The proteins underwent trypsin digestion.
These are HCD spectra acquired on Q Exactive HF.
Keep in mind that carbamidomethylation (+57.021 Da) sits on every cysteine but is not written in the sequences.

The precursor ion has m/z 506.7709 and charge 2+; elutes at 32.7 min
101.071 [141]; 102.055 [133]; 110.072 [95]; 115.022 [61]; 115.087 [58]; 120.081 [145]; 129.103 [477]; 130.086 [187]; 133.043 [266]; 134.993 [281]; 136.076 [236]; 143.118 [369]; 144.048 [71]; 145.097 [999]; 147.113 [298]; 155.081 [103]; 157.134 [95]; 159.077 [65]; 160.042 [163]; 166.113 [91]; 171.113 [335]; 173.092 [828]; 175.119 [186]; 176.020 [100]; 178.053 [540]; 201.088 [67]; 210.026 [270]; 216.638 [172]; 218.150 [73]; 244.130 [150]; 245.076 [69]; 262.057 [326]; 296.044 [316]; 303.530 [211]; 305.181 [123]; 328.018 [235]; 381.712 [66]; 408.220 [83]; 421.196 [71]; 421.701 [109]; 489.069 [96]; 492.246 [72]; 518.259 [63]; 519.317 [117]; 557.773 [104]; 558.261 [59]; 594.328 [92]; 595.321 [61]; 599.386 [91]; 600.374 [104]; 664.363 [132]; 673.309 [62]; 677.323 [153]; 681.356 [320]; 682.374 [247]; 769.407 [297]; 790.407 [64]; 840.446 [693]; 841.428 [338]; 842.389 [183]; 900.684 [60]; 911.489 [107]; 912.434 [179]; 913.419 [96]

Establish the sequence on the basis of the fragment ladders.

Precursor m/z 506.7709, charge 2+, neutral mass 1011.527 Da.

y ladder from the C-terminus, baseline water + proton = 19.018:
y1 147.113: +128.095 = K
y2 218.150: +71.037 = A
y3 305.181: +87.031 = S
y5 519.317: +214.136 = perhaps L/I + T (order unknown)
y6 682.374: +163.057 = Y
y7 769.407: +87.033 = S
y8 840.446: +71.039 = A
y9 911.489: +71.043 = A
Remaining mass between the last y ion and MH+: 101.05 = T

In the b series, reading runs from the N-terminus and begins at a proton (1.007):
b2 173.092: +172.085 = perhaps A + T (order unknown)
b3 244.130: +71.038 = A

These steps get as far as TAASY[214.136]SAK, leaving the gaps open.

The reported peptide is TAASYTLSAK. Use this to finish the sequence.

214.136 = TL (calculated 214.132)
Calculated mass 1011.524 Da; observed 1011.527 Da.

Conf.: confident, 99%
Ions assigned: 147.113 (y1); 218.150 (y2); 305.181 (y3); 519.317 (y5); 682.374 (y6); 769.407 (y7); 840.446 (y8); 911.489 (y9); 173.092 (b2); 244.130 (b3); 129.103 (y1-H2O); 130.086 (y1-NH3); 664.363 (y6-H2O); 155.081 (b2-H2O); 145.097 (a2); 136.076 (imm Y)